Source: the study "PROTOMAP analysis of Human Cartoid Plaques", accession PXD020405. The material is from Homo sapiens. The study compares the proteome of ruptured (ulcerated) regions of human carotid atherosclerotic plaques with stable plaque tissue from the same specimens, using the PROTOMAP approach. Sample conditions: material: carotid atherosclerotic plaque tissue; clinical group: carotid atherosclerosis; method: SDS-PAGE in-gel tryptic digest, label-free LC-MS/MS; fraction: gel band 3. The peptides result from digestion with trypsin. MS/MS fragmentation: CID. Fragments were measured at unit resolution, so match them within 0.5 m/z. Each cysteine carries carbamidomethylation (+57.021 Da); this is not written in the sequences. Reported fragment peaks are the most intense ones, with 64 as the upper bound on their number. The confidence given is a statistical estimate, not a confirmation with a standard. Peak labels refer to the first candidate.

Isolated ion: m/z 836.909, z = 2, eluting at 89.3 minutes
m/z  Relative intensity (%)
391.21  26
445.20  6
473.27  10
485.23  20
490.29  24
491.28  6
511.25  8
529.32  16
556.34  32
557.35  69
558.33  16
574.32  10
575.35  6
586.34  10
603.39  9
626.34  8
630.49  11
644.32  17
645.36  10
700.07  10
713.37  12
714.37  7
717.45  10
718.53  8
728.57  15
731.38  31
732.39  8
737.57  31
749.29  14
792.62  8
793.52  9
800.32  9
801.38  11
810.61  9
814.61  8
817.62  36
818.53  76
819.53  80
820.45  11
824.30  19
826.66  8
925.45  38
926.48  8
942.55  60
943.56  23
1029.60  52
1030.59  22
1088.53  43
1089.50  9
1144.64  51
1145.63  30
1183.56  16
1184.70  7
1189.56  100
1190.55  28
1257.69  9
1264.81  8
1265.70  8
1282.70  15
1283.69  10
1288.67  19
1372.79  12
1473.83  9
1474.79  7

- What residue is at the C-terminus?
  Arginine, written R.

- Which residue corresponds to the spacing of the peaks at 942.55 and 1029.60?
  The residue matching the gap of 87.05 is serine (S), residue mass 87.03.

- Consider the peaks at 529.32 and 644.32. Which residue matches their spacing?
  Spacing 115.00 -> aspartate (D), residue mass 115.03.

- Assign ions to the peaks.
  m/z 391.21: y3
m/z 490.29: y4
m/z 603.39: y5
m/z 717.45: y6
m/z 942.55: y8
m/z 1029.60: y9
m/z 1144.64: y10
m/z 1257.69: y11
m/z 1372.79: y12
m/z 1473.83: y13
m/z 737.57: y13++
m/z 801.38: y14++
m/z 529.32: b5
m/z 644.32: b6
m/z 731.38: b7
m/z 1183.56: b11
m/z 1282.70: b12
m/z 473.27: y4-NH3
m/z 586.34: y5-NH3
m/z 728.57: y13-H2O++
m/z 792.62: y14-H2O++
m/z 511.25: b5-H2O
m/z 626.34: b6-H2O
m/z 713.37: b7-H2O
m/z 1265.70: b12-NH3
m/z 491.28: y4 M+1
m/z 732.39: b7 M+1
m/z 943.56: y8 M+1
m/z 1030.59: y9 M+1
m/z 1145.63: y10 M+1
m/z 1184.70: b11 M+1
m/z 1283.69: b12 M+1
m/z 1474.79: y13 M+1

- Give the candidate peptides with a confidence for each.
  AQTDIDSPQNLVTDR
Conf.: 99%

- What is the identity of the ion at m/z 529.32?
  m/z 529.32 represents b5, namely the first 5 residues (AQTDI), charge 1+.

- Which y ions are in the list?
  y3, y4, y5, y6, y8, y9, y10, y11, y12, y13 and y14.